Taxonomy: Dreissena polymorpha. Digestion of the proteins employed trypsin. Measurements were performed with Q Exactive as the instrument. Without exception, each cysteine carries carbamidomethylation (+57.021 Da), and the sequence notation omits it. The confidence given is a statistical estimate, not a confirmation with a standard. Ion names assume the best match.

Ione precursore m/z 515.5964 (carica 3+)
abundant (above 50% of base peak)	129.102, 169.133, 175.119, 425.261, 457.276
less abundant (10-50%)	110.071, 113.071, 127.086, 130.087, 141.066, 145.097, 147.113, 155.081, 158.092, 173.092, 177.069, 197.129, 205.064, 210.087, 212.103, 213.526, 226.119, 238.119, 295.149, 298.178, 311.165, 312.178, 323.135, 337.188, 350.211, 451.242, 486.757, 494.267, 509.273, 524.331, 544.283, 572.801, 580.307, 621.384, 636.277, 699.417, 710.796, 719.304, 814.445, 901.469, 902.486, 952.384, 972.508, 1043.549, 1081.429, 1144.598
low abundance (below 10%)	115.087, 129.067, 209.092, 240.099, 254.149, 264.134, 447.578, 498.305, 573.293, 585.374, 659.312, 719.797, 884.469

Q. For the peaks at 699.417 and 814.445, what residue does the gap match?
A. The step is 115.028; aspartate (D) has residue mass 115.027 and matches it.

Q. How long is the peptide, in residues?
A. Its length is 15 residues.

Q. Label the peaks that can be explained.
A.
129.102,y(1)-18
130.087,y(1)-17
141.066,b(2)-64
147.113,y(1)
177.069,a(2)
205.064,b(2)
238.119,b(3)-64
254.149,int. GPV
298.178,int. PVT
337.188,b(4)-64
350.211,y(6)(2+)
447.578,y(13)(3+)
451.242,y(8)(2+)
457.276,y(4)
486.757,y(9)(2+)
494.267,prec-64(3+)
509.273,b(6)-64
572.801,y(11)(2+)
580.307,b(7)-64
585.374,y(5)
699.417,y(6)
814.445,y(7)
901.469,y(8)
972.508,y(9)
1043.549,y(10)
1144.598,y(11)

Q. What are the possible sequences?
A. M(+15.99)GPVTAASDNKPNVK
Match confidence: 0.99
Other possibilities: n/a